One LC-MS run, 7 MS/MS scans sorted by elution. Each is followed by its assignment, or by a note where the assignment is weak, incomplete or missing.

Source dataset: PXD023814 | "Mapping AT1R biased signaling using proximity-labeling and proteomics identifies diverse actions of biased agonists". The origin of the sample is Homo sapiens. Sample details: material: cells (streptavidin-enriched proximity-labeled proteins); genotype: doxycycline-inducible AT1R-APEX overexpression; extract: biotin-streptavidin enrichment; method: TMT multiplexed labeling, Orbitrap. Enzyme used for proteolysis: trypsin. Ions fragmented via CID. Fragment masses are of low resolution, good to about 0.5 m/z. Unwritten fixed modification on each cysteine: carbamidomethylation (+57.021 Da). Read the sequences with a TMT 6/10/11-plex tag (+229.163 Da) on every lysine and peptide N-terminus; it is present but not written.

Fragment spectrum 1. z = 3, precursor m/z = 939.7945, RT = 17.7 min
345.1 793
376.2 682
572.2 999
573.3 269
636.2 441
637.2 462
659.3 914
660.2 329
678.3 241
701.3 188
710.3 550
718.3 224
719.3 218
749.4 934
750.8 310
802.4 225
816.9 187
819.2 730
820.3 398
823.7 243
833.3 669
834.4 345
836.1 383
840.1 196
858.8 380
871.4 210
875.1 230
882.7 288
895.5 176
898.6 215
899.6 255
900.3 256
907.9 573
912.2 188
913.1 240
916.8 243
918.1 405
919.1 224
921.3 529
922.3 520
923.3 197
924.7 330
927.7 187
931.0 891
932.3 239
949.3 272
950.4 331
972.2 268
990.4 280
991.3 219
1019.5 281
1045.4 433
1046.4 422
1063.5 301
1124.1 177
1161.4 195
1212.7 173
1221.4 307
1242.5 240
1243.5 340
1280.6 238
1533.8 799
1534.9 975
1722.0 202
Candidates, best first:
  MSDSVSLNTDSSQDTSLCSPVK selected as M+1 - 75%
  MSDSVSLN(deam)TDSSQDTSLCSPVK - 5%
  something unlisted - 20%
The 1 Da shift has two readings: isotope or deamidation.
Fragment annotation under the best match:
345.1 793 none
376.2 682 y1
572.2 999 y3
573.3 269 y3 iso1
636.2 441 none
637.2 462 none
659.3 914 y4
660.2 329 y4 iso1
678.3 241 none
701.3 188 none
710.3 550 none
718.3 224 b12-H2O(2+)
719.3 218 none
749.4 934 b5
750.8 310 none
802.4 225 y5-NH3
816.9 187 none
819.2 730 y5
820.3 398 y5 iso1
823.7 243 none
833.3 669 none
834.4 345 none
836.1 383 b6
840.1 196 b14-H2O(2+)
858.8 380 none
871.4 210 none
875.1 230 none
882.7 288 none
895.5 176 none
898.6 215 none
899.6 255 b15(2+)
900.3 256 none
907.9 573 none
912.2 188 none
913.1 240 none
916.8 243 none
918.1 405 none
919.1 224 none
921.3 529 none
922.3 520 none
923.3 197 none
924.7 330 none
927.7 187 none
931.0 891 none
932.3 239 y6
949.3 272 b7
950.4 331 none
972.2 268 none
990.4 280 b17-H2O(2+)
991.3 219 none
1019.5 281 y7
1045.4 433 b8-H2O
1046.4 422 none
1063.5 301 b8
1124.1 177 none
1161.4 195 none
1212.7 173 none
1221.4 307 b21(2+)
1242.5 240 none
1243.5 340 none
1280.6 238 none
1533.8 799 none
1534.9 975 none
1722.0 202 none

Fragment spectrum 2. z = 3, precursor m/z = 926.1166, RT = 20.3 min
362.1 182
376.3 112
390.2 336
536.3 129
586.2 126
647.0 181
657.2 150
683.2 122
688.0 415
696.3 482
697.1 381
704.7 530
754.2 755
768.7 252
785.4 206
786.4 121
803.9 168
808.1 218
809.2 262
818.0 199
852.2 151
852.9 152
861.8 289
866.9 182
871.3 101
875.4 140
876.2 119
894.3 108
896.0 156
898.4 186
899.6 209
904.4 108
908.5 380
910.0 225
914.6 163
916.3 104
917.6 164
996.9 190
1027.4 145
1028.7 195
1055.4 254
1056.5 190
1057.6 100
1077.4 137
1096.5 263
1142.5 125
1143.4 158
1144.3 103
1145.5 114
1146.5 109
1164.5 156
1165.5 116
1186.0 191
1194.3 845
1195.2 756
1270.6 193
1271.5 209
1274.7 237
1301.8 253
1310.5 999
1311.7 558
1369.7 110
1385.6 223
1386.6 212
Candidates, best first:
  CPVAQLEQDDQVSPSSTFCK and a sodium ion in place of a proton (+21.982 Da), position not fixed by the fragments - 90%
Protein: Beta-arrestin-2 (ARRB2, P32121)
Fragment annotation:
362.1 182 a1
376.3 112 y1
390.2 336 b1
536.3 129 y2
586.2 126 b3
647.0 181 none
657.2 150 b4
683.2 122 y3
688.0 415 none
696.3 482 none
697.1 381 none
704.7 530 b10(2+)
754.2 755 y11(2+)
768.7 252 b11(2+)
785.4 206 b5
786.4 121 b5 iso1
803.9 168 none
808.1 218 none
809.2 262 none
818.0 199 b12(2+)
852.2 151 none
852.9 152 none
861.8 289 none
866.9 182 none
871.3 101 y5
875.4 140 y13(2+)
876.2 119 none
894.3 108 none
896.0 156 none
898.4 186 b6
899.6 209 none
904.4 108 none
908.5 380 none
910.0 225 b14(2+)
914.6 163 none
916.3 104 none
917.6 164 none
996.9 190 b16(2+) or y15(2+)
1027.4 145 b7
1028.7 195 none
1055.4 254 y7
1056.5 190 y7 iso1
1057.6 100 none
1077.4 137 none
1096.5 263 y17(2+)
1142.5 125 y8
1143.4 158 none
1144.3 103 none
1145.5 114 y18(2+)
1146.5 109 none
1164.5 156 none
1165.5 116 none
1186.0 191 none
1194.3 845 y19(2+)
1195.2 756 none
1270.6 193 b9
1271.5 209 none
1274.7 237 none
1301.8 253 none
1310.5 999 none
1311.7 558 none
1369.7 110 y10
1385.6 223 none
1386.6 212 none

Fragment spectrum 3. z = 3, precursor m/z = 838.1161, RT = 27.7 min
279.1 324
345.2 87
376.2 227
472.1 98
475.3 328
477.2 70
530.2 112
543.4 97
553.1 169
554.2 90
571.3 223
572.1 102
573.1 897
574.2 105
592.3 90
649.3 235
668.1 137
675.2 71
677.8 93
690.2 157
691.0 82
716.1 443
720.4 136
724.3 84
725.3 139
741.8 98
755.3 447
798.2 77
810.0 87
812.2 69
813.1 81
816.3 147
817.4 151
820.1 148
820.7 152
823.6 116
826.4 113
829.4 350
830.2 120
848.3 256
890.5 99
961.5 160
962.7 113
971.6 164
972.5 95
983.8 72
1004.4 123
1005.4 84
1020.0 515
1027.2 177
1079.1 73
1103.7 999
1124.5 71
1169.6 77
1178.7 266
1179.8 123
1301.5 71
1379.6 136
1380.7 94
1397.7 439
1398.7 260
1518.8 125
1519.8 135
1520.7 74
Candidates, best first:
  QNVPVINITYDSTPEDVK with a sodium ion in place of a proton (+21.982 Da); the site is not settled - 90%
Protein: Epidermal growth factor receptor kinase substrate 8 (EPS8, Q12929)
Fragment annotation:
279.1 324 none
345.2 87 none
376.2 227 y1
472.1 98 b2
475.3 328 y2
477.2 70 none
530.2 112 none
543.4 97 a3
553.1 169 none
554.2 90 none
571.3 223 b3
572.1 102 b3 iso1
573.1 897 none
574.2 105 none
592.3 90 none
649.3 235 none
668.1 137 none
675.2 71 none
677.8 93 none
690.2 157 none
691.0 82 none
716.1 443 none
720.4 136 none
724.3 84 none
725.3 139 none
741.8 98 none
755.3 447 b11(2+)
798.2 77 none
810.0 87 none
812.2 69 none
813.1 81 none
816.3 147 y5
817.4 151 y12(2+)
820.1 148 none
820.7 152 none
823.6 116 none
826.4 113 none
829.4 350 none
830.2 120 none
848.3 256 none
890.5 99 none
961.5 160 none
962.7 113 none
971.6 164 y15(2+)
972.5 95 none
983.8 72 none
1004.4 123 y7
1005.4 84 y7 iso1
1020.0 515 b16(2+)
1027.2 177 none
1079.1 73 none
1103.7 999 none
1124.5 71 y8-NH3
1169.6 77 none
1178.7 266 none
1179.8 123 none
1301.5 71 none
1379.6 136 none
1380.7 94 none
1397.7 439 none
1398.7 260 none
1518.8 125 y11
1519.8 135 y11 iso1
1520.7 74 none

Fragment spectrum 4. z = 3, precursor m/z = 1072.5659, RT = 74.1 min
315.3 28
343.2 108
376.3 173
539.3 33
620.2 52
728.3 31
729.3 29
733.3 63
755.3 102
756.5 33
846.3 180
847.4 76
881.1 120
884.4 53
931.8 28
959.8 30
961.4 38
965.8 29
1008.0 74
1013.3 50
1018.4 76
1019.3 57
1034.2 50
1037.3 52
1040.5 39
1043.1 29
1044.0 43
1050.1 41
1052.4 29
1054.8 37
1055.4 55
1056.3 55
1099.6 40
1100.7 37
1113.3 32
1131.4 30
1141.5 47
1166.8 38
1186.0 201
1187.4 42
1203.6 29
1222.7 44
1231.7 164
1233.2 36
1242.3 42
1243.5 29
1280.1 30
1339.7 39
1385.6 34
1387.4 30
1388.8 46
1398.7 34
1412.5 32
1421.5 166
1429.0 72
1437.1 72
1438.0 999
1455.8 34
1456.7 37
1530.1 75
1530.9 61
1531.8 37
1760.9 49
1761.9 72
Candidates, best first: unidentified

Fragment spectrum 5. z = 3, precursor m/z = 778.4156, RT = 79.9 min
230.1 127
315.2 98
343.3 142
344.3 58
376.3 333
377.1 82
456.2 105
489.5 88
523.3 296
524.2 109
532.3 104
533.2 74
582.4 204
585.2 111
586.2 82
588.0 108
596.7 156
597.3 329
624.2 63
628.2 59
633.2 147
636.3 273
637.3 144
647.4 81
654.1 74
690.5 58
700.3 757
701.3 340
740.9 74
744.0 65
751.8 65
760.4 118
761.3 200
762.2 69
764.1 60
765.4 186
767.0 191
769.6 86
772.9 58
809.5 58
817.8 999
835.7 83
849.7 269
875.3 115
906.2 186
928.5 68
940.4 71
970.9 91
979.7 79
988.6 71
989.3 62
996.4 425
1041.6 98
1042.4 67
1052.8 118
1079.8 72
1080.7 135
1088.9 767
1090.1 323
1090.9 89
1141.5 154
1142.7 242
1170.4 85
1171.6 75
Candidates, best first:
  ILEDLNVDEFEEIFK, carrying a sodium ion in place of a proton (+21.982 Da) at an undetermined site - 90%
Protein: Formin-like protein 2 (FMNL2, Q96PY5)
Fragment annotation:
230.1 127 none
315.2 98 a1
343.3 142 b1
344.3 58 none
376.3 333 y1
377.1 82 y1 iso1
456.2 105 b2
489.5 88 none
523.3 296 y2
524.2 109 y2 iso1
532.3 104 y6(2+)
533.2 74 none
582.4 204 none
585.2 111 b3
586.2 82 none
588.0 108 none
596.7 156 y7(2+)
597.3 329 none
624.2 63 none
628.2 59 none
633.2 147 none
636.3 273 y3
637.3 144 y3 iso1
647.4 81 none
654.1 74 y8(2+)
690.5 58 none
700.3 757 b4
701.3 340 b4 iso1
740.9 74 none
744.0 65 none
751.8 65 y10-H2O(2+)
760.4 118 none
761.3 200 y10(2+)
762.2 69 none
764.1 60 none
765.4 186 y4
767.0 191 none
769.6 86 none
772.9 58 none
809.5 58 none
817.8 999 y11(2+)
835.7 83 none
849.7 269 b12(2+)
875.3 115 y12(2+)
906.2 186 b13(2+)
928.5 68 none
940.4 71 none
970.9 91 none
979.7 79 b14(2+)
988.6 71 none
989.3 62 none
996.4 425 y14(2+)
1041.6 98 none
1042.4 67 none
1052.8 118 none
1079.8 72 none
1080.7 135 none
1088.9 767 none
1090.1 323 none
1090.9 89 none
1141.5 154 b8
1142.7 242 none
1170.4 85 none
1171.6 75 none

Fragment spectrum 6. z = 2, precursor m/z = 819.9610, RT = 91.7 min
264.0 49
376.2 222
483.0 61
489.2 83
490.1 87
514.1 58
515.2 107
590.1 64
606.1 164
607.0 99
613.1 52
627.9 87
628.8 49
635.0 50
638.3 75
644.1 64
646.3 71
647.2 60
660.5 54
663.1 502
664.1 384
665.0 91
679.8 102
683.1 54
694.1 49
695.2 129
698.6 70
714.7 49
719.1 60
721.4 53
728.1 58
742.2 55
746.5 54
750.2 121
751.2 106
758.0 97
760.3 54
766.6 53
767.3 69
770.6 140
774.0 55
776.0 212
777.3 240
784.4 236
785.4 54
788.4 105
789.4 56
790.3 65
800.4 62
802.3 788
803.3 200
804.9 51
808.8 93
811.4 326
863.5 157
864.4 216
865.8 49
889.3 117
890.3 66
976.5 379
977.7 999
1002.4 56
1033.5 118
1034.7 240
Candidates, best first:
  FLFLLLGPSSANM - 99%
Elemental formula: C75[13C]4H124N15[15N]O19S | Error: +1.3 ppm | Protein: Anion exchange protein 2 (SLC4A2, P04920)
Fragment annotation:
264.0 49 y2
376.2 222 none
483.0 61 none
489.2 83 none
490.1 87 b2
514.1 58 none
515.2 107 none
590.1 64 none
606.1 164 y6
607.0 99 none
613.1 52 none
627.9 87 none
628.8 49 none
635.0 50 none
638.3 75 none
644.1 64 none
646.3 71 none
647.2 60 none
660.5 54 none
663.1 502 y7
664.1 384 none
665.0 91 none
679.8 102 none
683.1 54 none
694.1 49 none
695.2 129 none
698.6 70 none
714.7 49 none
719.1 60 none
721.4 53 none
728.1 58 none
742.2 55 none
746.5 54 none
750.2 121 b4
751.2 106 none
758.0 97 none
760.3 54 none
766.6 53 none
767.3 69 none
770.6 140 none
774.0 55 none
776.0 212 none
777.3 240 none
784.4 236 none
785.4 54 none
788.4 105 none
789.4 56 none
790.3 65 none
800.4 62 none
802.3 788 none
803.3 200 none
804.9 51 none
808.8 93 none
811.4 326 none
863.5 157 b5
864.4 216 none
865.8 49 none
889.3 117 y9
890.3 66 y9 iso1
976.5 379 b6
977.7 999 none
1002.4 56 y10
1033.5 118 b7
1034.7 240 none

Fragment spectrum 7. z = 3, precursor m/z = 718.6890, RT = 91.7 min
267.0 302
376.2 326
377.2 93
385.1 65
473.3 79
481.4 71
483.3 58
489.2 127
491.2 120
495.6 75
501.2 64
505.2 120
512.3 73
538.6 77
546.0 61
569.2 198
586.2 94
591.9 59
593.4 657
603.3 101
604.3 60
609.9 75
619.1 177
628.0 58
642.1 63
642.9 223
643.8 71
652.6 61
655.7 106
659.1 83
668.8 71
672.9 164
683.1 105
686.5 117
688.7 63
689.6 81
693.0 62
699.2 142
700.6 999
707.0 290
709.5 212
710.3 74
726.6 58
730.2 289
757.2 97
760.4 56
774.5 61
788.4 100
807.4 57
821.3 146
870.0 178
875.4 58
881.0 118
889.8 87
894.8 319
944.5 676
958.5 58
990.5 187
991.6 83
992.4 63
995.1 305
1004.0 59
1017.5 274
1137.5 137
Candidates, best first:
  EIEEPYFFLDEFVTF - 90%
Elemental formula: C103[13C]4H145N16[15N]O30 | Error: +0.2 ppm | Protein: 1-phosphatidylinositol 4,5-bisphosphate phosphodiesterase gamma-1 (PLCG1, P19174)
Fragment annotation:
267.0 302 y2
376.2 326 none
377.2 93 none
385.1 65 none
473.3 79 none
481.4 71 none
483.3 58 none
489.2 127 none
491.2 120 none
495.6 75 none
501.2 64 none
505.2 120 none
512.3 73 none
538.6 77 none
546.0 61 none
569.2 198 b7(2+)
586.2 94 none
591.9 59 none
593.4 657 none
603.3 101 none
604.3 60 none
609.9 75 none
619.1 177 none
628.0 58 none
642.1 63 y5
642.9 223 b8(2+)
643.8 71 none
652.6 61 none
655.7 106 none
659.1 83 none
668.8 71 none
672.9 164 none
683.1 105 none
686.5 117 none
688.7 63 none
689.6 81 none
693.0 62 none
699.2 142 b9(2+)
700.6 999 none
707.0 290 none
709.5 212 none
710.3 74 none
726.6 58 none
730.2 289 b4
757.2 97 y6
760.4 56 none
774.5 61 none
788.4 100 none
807.4 57 none
821.3 146 b11(2+)
870.0 178 none
875.4 58 none
881.0 118 none
889.8 87 none
894.8 319 b12(2+)
944.5 676 b13(2+)
958.5 58 none
990.5 187 b6
991.6 83 b6 iso1
992.4 63 none
995.1 305 b14(2+)
1004.0 59 none
1017.5 274 y8
1137.5 137 b7